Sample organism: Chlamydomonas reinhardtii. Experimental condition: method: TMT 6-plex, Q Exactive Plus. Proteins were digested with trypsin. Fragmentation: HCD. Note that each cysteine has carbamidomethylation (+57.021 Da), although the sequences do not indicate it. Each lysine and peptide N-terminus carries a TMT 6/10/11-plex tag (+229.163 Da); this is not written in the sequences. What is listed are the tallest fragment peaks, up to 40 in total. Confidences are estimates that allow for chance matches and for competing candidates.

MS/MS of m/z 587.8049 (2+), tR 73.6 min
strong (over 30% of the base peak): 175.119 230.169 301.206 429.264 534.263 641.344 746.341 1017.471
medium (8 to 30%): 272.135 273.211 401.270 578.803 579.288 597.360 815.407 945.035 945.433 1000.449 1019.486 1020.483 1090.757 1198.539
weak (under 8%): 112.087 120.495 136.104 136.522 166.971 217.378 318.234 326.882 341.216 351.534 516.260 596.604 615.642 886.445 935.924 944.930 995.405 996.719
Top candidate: AQPDSSANR 98%
Mods: only the fixed ones | Theoretical neutral mass: 1173.5941 Da | Error: +1.0 ppm | Explained intensity: 67% | Cleavages seen: 6 of 8 | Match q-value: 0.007 | Protein's organism: Chlamydomonas reinhardtii | Neutral mass: 1173.595 Da | Order not fixed by the main ion series: P3-D4
Peak labels:
| m/z | ion |
|---|---|
| 534.263 | y5 |
| 301.206 | b1 |
| 429.264 | b2 |
| 641.344 | b4 |
| 230.169 | whole tag |
| 746.341 | y7 |
| 175.119 | y1 |
| 815.407 | b6 |
| 273.211 | a1 |
| 401.270 | a2 |
| 579.288 | parent-NH3^2 |
| 578.803 | parent-H2O^2 |
| 272.135 | y2-NH3 |
| 886.445 | b7 |
| 112.087 | imm(R-NH3) |